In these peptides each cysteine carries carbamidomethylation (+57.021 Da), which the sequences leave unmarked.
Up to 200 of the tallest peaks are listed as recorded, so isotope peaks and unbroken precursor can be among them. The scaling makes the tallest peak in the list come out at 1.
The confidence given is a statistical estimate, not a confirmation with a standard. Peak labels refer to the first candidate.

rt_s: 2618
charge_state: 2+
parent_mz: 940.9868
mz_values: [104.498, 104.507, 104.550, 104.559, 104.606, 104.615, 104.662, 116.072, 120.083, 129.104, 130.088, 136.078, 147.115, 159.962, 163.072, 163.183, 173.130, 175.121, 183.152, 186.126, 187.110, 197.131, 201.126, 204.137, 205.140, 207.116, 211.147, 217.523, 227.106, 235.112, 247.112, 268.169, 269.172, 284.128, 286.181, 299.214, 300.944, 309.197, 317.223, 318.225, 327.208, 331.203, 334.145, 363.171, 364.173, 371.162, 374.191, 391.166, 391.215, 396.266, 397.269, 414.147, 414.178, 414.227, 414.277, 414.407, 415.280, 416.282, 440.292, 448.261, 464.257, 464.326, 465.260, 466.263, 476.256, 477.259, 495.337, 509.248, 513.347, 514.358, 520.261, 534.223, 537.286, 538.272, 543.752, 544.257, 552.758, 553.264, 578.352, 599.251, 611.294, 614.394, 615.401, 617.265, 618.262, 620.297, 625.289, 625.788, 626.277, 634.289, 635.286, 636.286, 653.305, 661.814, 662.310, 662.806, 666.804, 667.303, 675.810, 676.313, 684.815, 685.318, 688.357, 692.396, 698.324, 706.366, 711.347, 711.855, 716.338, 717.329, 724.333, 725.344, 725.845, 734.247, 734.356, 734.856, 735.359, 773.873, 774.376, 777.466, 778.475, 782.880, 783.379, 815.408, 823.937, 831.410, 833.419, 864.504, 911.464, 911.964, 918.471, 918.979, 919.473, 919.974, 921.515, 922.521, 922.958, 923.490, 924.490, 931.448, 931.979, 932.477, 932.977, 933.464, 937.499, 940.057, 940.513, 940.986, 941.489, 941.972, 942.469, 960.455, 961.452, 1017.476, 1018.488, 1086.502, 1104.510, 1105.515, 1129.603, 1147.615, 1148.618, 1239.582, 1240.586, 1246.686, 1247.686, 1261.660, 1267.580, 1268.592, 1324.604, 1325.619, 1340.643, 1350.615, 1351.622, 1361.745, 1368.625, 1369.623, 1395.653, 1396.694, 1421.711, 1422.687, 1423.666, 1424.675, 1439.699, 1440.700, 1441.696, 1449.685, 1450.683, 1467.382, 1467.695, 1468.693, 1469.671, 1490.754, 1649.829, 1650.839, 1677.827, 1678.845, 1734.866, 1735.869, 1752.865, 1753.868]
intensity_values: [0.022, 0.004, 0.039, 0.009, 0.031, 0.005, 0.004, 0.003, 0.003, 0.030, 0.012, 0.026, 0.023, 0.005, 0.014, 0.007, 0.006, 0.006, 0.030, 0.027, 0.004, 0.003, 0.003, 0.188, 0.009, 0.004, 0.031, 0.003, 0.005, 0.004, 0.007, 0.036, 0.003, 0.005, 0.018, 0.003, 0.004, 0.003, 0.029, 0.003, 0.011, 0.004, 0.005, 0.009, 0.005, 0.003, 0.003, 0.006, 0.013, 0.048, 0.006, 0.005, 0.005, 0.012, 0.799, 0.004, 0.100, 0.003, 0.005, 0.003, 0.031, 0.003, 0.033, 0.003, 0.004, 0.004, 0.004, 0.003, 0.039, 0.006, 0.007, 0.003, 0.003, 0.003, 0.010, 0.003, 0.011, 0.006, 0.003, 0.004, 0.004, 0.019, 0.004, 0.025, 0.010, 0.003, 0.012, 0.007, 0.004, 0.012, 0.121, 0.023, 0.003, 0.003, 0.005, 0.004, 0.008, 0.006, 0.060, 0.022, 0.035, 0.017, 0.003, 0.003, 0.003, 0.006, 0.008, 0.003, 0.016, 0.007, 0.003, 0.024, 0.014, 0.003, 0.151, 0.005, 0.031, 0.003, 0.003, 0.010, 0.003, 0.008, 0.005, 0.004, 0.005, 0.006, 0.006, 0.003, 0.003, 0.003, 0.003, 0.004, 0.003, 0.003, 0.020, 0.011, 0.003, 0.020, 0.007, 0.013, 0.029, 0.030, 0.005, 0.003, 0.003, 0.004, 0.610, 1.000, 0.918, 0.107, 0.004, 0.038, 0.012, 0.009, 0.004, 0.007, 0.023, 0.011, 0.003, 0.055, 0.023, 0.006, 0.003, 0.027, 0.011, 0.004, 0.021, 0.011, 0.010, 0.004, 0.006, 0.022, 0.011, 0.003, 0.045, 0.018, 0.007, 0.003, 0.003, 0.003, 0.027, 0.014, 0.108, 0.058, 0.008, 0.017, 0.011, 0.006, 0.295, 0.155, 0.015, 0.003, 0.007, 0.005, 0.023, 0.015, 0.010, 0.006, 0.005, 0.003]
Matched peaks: 120.083 imm F, 129.104 y(1)-H2O, 130.088 y(1)-NH3, 136.078 imm Y, 147.115 y(1), 173.130 internal TV-CO, 183.152 internal PL-CO, 186.126 y(2)-H2O, 187.110 y(2)-NH3, 197.131 internal VP, 201.126 internal TV, 204.137 y(2), 205.140 y(2) isotope, 207.116 a(2), 211.147 internal PL, 227.106 internal PE, 235.112 b(2), 268.169 internal PLG, 269.172 internal PLG isotope, 284.128 internal PEG, 299.214 y(3)-H2O, 317.223 y(3), 318.225 y(3) isotope, 371.162 internal PEGS, 374.191 b(3)-NH3, 391.215 b(3), 396.266 y(4)-H2O, 397.269 y(4)-H2O isotope, 414.277 y(4), 415.280 y(4) isotope, 416.282 y(4) 2nd isotope, 513.347 y(5), 520.261 b(4), 534.223 internal PEGSY, 543.752 b(10)-H2O++, 544.257 b(10)-H2O++ isotope, 552.758 b(10)++, 553.264 b(10)++ isotope, 614.394 y(6), 615.401 y(6) isotope, 625.289 b(11)-H2O++, 625.788 b(11)-H2O++ isotope, 634.289 b(11)++, 635.286 b(5), 636.286 b(5) isotope, 675.810 b(12)-H2O++, 676.313 b(12)-H2O++ isotope, 684.815 b(12)++, 685.318 b(12)++ isotope, 706.366 a(6), 717.329 b(6)-NH3, 725.344 b(13)-H2O++, 725.845 b(13)-H2O++ isotope, 734.356 b(6), 735.359 b(6) isotope, 773.873 b(14)-H2O++, 774.376 b(14)-H2O++ isotope, 777.466 y(7), 778.475 y(7) isotope, 782.880 b(14)++, 783.379 b(14)++ isotope, 823.937 y(15)++, 831.410 b(7), 921.515 y(9), 922.521 y(9) isotope, 931.979 precursor-H2O++, 932.477 precursor-H2O++ isotope, 932.977 precursor-H2O++ 2nd isotope, 940.986 precursor++, 941.489 precursor++ isotope, 960.455 b(8), 961.452 b(8) isotope, 1017.476 b(9), 1086.502 b(10)-H2O, 1104.510 b(10), 1105.515 b(10) isotope, 1129.603 y(11)-H2O, 1147.615 y(11), 1148.618 y(11) isotope, 1239.582 a(11), 1240.586 a(11) isotope, 1246.686 y(12), 1247.686 y(12) isotope, 1267.580 b(11), 1268.592 b(11) isotope, 1350.615 b(12)-H2O, 1351.622 b(12)-H2O isotope, 1368.625 b(12), 1369.623 b(12) isotope, 1439.699 a(13), 1440.700 a(13) isotope, 1441.696 a(13) 2nd isotope, 1449.685 b(13)-H2O, 1450.683 b(13)-H2O isotope, 1467.695 b(13), 1468.693 b(13) isotope, 1490.754 y(14), 1649.829 a(15), 1650.839 a(15) isotope, 1677.827 b(15), 1734.866 b(16), 1735.869 b(16) isotope
Possible peptides:
- SFREDVPEGSYTVPLGK, almost certain, 99%
Chemical formula: C84H129N21O28; Error: +14.6 ppm; Intensity explained: 79%; Bonds covered: 15 of 16; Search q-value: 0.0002; Source protein: Alpha-ketoacid dehydrogenase subunit beta (pdhB, A0A1D2LSI4); Protein's organism: Brochothrix thermosphacta; Residues the ladder does not order: S1-F2

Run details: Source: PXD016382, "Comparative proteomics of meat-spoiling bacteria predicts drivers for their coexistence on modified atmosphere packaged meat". The sample: material: bacterial cells; medium: meat simulation medium; time: exponential growth phase. Proteolysis was carried out with trypsin. The mass spectrometer used was Q Exactive HF-X, with HCD as the fragmentation method.